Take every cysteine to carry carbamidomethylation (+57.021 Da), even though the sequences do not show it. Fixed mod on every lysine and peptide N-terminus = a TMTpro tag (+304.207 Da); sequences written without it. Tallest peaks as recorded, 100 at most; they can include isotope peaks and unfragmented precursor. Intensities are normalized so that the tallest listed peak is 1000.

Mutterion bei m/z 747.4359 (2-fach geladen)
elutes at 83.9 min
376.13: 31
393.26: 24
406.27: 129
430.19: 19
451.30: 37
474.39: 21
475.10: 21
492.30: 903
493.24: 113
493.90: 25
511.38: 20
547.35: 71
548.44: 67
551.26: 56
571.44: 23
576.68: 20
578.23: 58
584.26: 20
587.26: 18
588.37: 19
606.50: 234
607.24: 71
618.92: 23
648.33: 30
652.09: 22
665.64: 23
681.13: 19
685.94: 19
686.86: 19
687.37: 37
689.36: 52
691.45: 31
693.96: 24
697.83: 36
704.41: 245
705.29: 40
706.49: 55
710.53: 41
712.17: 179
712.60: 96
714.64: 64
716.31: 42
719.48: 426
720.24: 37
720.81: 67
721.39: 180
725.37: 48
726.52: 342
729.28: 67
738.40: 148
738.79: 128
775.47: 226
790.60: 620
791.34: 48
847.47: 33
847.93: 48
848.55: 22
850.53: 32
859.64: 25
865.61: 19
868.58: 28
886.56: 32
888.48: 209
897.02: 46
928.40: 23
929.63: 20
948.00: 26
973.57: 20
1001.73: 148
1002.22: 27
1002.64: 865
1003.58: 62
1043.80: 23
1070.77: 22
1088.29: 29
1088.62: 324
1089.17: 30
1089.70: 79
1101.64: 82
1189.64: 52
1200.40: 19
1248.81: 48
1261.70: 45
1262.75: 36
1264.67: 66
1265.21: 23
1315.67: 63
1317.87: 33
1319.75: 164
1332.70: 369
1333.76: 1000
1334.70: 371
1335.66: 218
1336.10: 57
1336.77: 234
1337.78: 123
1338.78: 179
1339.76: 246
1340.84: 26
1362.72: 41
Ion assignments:
m/z 393.26: y3 +FAR
m/z 492.30: y4 +V
m/z 704.41: y6 +PD
m/z 775.47: y7 +A
m/z 888.48: y8 +L
m/z 1001.73: y9 +L
m/z 1088.62: y10 +S
m/z 406.27: b1 +T
m/z 606.50: b3 +SL
m/z 719.48: b4 +L
m/z 790.60: b5 +A
m/z 1002.64: b7 +PD
m/z 1101.64: b8 +V
m/z 1248.81: b9 +F
m/z 1319.75: b10 +A
m/z 474.39: y4-H2O
m/z 687.37: y6-NH3
m/z 588.37: b3-H2O
m/z 691.45: a4
m/z 738.40: parent-H2O^2
m/z 705.29: y6 iso1
m/z 1003.58: b7 iso1
Top candidate: TSLLAPDVFAR, 99%
Modifications: only the fixed ones
Elemental formula: C62[13C]7H113N15[15N]2O19
Explained intensity: 45%
Bonds covered: 9 of 10
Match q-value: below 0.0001
Protein match: Starvation sensing protein RspB (KY5_0710, A0A291Q2J5)
Neutral mass: 1492.857 Da

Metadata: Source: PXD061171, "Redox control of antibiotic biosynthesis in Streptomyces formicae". Taxonomy: Streptomyces formicae. Conditions of this sample: material: whole-cell biomass; medium: SFM agar; time: 5 days growth. Digestion protease: trypsin. Run on Orbitrap Eclipse, fragmented with CID. The fragment scans are low resolution (about ±0.5 m/z).